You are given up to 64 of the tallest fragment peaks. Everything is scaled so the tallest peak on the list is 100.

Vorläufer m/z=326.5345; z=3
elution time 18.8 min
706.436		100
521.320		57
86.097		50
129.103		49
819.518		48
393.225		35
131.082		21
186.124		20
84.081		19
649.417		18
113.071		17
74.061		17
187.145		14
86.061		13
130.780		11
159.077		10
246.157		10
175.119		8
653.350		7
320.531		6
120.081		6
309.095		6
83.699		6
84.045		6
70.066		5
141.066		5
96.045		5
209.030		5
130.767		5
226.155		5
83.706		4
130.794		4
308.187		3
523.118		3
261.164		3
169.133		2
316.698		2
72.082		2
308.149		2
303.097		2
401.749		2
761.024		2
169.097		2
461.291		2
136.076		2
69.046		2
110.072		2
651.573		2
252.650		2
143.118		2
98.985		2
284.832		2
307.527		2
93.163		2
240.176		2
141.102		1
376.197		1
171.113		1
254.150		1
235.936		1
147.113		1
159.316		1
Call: GTIGKKFAR
Certainty: near certain, 99%
Modified residues: none; Precursor error: -0.1 ppm; Intensity explained: 69%; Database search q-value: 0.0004; Source protein: M-phase phosphoprotein 6 (MPHOSPH6, Q99547); Protein's organism: Homo sapiens; Order not fixed by the main ion series: none
Peak assignments:
T immonium	74.061
K-NH3 immonium	84.081
L/I immonium	86.097
F immonium	120.081
a_2	131.082
b_2-H2O	141.066
int. IG-CO	143.118
b_2	159.077
int. IG	171.113
y_1	175.119
int. GK	186.124
y_2	246.157
y_4-NH3(2+)	252.650
b_3-H2O	254.150
y_4(2+)	261.164
y_8(3+)	307.527
y_5-NH3(2+)	316.698
precursor-H2O(3+)	320.531
y_3-NH3	376.197
y_3	393.225
y_7-NH3(2+)	401.749
int. GKKF	461.291
y_4	521.320
y_5	649.417
y_6	706.436
y_7	819.518

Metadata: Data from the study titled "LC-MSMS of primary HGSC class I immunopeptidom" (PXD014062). The analysed material came from Homo sapiens. Take into account that no protease digestion was applied to these peptides. Spectra were acquired on Q Exactive HF.